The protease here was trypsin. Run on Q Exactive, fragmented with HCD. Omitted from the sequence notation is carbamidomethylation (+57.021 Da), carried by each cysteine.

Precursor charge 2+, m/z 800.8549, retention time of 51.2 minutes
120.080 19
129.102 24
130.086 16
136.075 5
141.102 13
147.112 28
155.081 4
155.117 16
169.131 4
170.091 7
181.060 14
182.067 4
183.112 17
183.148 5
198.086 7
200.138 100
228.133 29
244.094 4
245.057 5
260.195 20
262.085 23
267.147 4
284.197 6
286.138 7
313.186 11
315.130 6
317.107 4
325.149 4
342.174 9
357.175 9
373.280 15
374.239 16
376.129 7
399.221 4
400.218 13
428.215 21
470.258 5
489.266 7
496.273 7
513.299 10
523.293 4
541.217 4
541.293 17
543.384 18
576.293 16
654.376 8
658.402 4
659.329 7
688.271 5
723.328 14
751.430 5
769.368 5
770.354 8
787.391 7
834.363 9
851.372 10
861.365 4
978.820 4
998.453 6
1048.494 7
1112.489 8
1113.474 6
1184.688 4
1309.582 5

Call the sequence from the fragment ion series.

The precursor m/z of 800.8549 at charge 2+ translates to a neutral mass of 1599.695 Da.

With water plus a proton (19.018) as the starting point, the y ladder from the C-terminus reads:
y1 147.112: +128.094 = K
y2 260.195: +113.083 = L/I
y3 374.239: +114.044 = N
y4 489.266: +115.027 = D
y5 576.293: +87.027 = S
y6 723.328: +147.035 = M(+15.99)
y8 998.453: +275.125 = a gap consistent with F + Q, or K + M(+15.99)
y9 1112.489: +114.036 = N
The whole peptide (MH+) lies 488.21 above the last y ion, matching a gap (residues unknown)

b-ion series, N-terminus onward, starting at 1.007 (a proton):
b2 228.133: +227.126 = a gap consistent with A + R, or L/I + N, or Q + V
b3 342.174: +114.041 = N

b 342.174 plus y 1112.489 differs from the neutral mass plus two protons by 147.05 = M(+15.99)

Together the steps give {227.126}NM[Oxidation]N{275.125}M[Oxidation]SDNLK, with each open stretch written as its mass. Each L may be isoleucine.

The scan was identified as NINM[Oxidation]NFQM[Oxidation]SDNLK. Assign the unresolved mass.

227.126 = NI (calculated 227.127)
275.125 = FQ (calculated 275.127)
Whole peptide: calculated 1599.702 Da, measured 1599.695.

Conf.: very strong, 99%
Peak annotations:
  120.080 F immonium
  129.102 y1-H2O
  130.086 y1-NH3
  147.112 y1
  200.138 a2
  228.133 b2
  260.195 y2
  262.085 NM[Oxidation] internal
  317.107 SDN internal
  325.149 b3-NH3
  342.174 b3
  374.239 y3
  489.266 y4
  576.293 y5
  659.329 y6-CH4SO
  723.328 y6
  787.391 y7-CH4SO
  834.363 y7-NH3
  998.453 y8
  1048.494 y9-CH4SO
  1112.489 y9
  1309.582 y11-CH4SO